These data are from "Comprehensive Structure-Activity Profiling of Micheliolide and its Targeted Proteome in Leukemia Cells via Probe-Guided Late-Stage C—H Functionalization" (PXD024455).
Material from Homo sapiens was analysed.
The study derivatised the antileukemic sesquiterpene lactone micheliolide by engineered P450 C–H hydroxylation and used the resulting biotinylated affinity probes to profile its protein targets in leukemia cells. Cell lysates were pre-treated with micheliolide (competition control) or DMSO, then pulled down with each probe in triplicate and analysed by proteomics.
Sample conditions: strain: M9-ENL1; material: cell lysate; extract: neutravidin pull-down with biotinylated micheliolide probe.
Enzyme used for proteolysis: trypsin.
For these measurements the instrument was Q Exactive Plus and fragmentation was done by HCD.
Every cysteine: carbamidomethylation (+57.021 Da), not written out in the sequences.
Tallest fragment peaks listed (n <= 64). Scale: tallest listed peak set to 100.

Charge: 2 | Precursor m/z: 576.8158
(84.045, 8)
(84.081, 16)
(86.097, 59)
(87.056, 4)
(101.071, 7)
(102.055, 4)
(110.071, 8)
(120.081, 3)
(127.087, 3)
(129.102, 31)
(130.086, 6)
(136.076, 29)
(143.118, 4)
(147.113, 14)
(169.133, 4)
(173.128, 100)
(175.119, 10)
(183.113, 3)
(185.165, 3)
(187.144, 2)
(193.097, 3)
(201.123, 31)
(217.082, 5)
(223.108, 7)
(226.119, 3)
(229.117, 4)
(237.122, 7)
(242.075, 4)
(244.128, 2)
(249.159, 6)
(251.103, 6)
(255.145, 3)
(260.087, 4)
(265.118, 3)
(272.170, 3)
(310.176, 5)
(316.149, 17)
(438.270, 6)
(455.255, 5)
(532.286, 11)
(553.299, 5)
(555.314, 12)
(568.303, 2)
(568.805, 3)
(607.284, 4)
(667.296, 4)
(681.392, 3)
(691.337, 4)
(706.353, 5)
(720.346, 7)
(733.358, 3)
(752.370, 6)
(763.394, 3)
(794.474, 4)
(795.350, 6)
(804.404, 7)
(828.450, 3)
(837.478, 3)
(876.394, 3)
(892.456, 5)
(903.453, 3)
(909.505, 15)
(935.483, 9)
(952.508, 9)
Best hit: SIDLK(+43.01)DKYK [0.45] or (+43.01)-SIDLKDKYK [0.20]
The site of the modification is ambiguous.
Observed mass: 1151.617 Da
Identified fragments, assuming the first: immonium K-NH3 at 84.081, immonium L/I at 86.097, y1-H2O at 129.102, y1-NH3 at 130.086, immonium Y at 136.076, y1 at 147.113, a2 at 173.128, b2-H2O at 183.113, b2 at 201.123, int ID at 229.117, int DK at 244.128, y2 at 310.176, b3 at 316.149, y3 at 438.270, y4 at 553.299, p-NH3++ at 568.303, p-NH3++ isotope at 568.805, y6 at 837.478, y7-NH3 at 935.483, y7 at 952.508